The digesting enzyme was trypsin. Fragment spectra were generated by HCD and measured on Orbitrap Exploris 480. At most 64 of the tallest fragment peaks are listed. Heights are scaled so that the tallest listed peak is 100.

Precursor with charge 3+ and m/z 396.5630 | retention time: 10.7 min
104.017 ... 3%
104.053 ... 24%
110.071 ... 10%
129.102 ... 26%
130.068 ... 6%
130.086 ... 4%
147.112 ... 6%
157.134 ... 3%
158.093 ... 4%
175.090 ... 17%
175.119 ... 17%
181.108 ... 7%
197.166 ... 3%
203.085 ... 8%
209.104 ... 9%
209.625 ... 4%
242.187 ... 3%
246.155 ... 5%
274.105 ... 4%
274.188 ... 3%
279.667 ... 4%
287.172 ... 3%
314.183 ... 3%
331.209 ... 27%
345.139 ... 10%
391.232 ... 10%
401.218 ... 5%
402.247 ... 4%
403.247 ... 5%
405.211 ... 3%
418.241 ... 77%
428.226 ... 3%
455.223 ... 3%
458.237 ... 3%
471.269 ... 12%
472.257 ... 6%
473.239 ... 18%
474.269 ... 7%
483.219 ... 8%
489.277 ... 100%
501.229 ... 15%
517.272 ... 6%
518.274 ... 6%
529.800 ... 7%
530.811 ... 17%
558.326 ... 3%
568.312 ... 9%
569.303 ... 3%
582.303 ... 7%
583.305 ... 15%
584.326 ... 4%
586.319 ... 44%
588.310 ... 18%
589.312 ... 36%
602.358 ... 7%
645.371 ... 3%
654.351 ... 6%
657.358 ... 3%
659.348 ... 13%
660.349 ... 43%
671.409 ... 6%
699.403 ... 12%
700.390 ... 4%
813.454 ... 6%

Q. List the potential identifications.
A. IKSEGAIASGVR [secure, 98%]

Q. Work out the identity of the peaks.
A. 158.093: y1-NH3, 175.119: y1, 209.625: y4 2+, 242.187: b2, 274.105: internal-SEG, 274.188: y2, 314.183: y3-NH3, 331.209: y3, 345.139: internal-SEGA, 401.218: y4-NH3, 418.241: y4, 471.269: y5-H2O, 489.277: y5, 558.326: a6, 568.312: b6-H2O, 586.319: b6, 602.358: y6, 671.409: a7, 699.403: b7
Probable second peptide in the scan: MAADNLR (2+, m/z 395.70): 203.085: b2, 402.247: y3, 517.272: y4, 588.310: y5, 659.348: y6